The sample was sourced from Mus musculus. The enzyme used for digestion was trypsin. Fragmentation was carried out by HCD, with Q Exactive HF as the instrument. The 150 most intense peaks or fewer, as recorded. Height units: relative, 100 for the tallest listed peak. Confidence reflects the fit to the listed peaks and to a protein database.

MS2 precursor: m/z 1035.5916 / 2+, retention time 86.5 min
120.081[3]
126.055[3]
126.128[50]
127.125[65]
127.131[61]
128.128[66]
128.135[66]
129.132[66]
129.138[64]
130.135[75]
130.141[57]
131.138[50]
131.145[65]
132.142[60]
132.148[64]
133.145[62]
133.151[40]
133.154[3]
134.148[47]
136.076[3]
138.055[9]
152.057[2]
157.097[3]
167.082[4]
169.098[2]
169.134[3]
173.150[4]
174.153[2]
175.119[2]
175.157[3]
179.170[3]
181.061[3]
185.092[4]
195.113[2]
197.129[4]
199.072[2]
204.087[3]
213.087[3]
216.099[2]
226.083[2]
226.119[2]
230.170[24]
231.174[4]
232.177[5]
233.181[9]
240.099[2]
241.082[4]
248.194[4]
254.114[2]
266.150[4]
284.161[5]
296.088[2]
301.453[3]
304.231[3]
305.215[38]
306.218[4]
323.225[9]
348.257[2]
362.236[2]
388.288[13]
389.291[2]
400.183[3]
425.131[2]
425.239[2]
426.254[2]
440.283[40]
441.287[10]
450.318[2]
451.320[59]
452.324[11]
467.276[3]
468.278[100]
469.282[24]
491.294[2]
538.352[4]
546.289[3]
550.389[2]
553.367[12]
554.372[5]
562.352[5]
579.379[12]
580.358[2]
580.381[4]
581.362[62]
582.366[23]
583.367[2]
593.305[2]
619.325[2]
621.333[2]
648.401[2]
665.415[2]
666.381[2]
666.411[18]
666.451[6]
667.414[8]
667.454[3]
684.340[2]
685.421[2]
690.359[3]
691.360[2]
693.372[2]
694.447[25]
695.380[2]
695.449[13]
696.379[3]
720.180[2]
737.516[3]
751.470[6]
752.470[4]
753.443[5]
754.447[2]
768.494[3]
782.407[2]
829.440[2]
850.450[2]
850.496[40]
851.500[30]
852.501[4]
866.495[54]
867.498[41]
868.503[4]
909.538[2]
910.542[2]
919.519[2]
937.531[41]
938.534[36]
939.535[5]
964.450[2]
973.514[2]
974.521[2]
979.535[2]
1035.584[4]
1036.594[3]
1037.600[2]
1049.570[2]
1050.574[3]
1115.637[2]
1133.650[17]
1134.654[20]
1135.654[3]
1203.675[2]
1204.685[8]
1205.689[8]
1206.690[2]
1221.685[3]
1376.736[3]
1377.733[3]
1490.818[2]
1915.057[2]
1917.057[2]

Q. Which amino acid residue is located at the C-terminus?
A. Lysine, symbol K.

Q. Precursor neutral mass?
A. Using (m/z − 1.00728) × 2, the mass is 2069.169 Da.

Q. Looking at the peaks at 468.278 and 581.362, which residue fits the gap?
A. For a gap of 113.084, the match is leucine or isoleucine (L/I), with residue mass 113.084.

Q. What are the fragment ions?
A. 451.320 [y1]; 579.379 [y2]; 666.411 [y3]; 753.443 [y4]; 850.496 [y5]; 1204.685 [y9]; 1376.736 [y11]; 468.278 [b1]; 581.362 [b2]; 694.447 [b3]; 751.470 [b4]; 866.495 [b5]; 937.531 [b6]; 1133.650 [b8]; 562.352 [y2-NH3]; 648.401 [y3-H2O]; 919.519 [b6-H2O]; 1115.637 [b8-H2O]; 440.283 [a1]; 553.367 [a2]; 666.451 [a3]; 909.538 [a6]; 1035.584 [p²⁺]; 157.097 [SP-CO internal]; 167.082 [SP-H2O internal]; 169.098 [AP internal]; 169.134 [PV-CO internal]; 185.092 [SP internal]; 197.129 [PV internal]; 216.099 [SQ internal]; 266.150 [PVS-H2O internal]; 284.161 [PVS internal]; 400.183 [PSSQ internal]; 136.076 [immonium Y]; 305.215 [whole tag]; 126.128 [reporter]; 127.125 [reporter]; 127.131 [reporter]; 128.128 [reporter]; 128.135 [reporter]; 129.132 [reporter]; 129.138 [reporter]; 130.135 [reporter]; 130.141 [reporter]; 131.138 [reporter]; 131.145 [reporter]; 132.142 [reporter]; 132.148 [reporter]; 133.145 [reporter]; 133.151 [reporter]; 133.154 [reporter]; 134.148 [reporter]; 306.218 [whole tag M+1]; 441.287 [a1 M+1]; 452.324 [y1 M+1]; 469.282 [b1 M+1]; 554.372 [a2 M+1]; 580.381 [y2 M+1]; 582.366 [b2 M+1]; 583.367 [b2 M+2]; 667.414 [y3 M+1]; 667.454 [a3 M+1]; 695.449 [b3 M+1]; 752.470 [b4 M+1]; 754.447 [y4 M+1]; 851.500 [y5 M+1]; 852.501 [y5 M+2]; 867.498 [b5 M+1]; 868.503 [b5 M+2]; 910.542 [a6 M+1]; 938.534 [b6 M+1]; 939.535 [b6 M+2]; 1134.654 [b8 M+1]; 1135.654 [b8 M+2]; 1205.689 [y9 M+1]; 1206.690 [y9 M+2]; 1377.733 [y11 M+1]

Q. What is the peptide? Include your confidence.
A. [+304.2071]-YLLGN[+0.9840]APVSPSSQK[+304.2071] 99%

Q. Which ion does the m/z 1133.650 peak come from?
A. m/z 1133.650, ion b8, the first 8 residues (YLLGNAPV), charge 1+.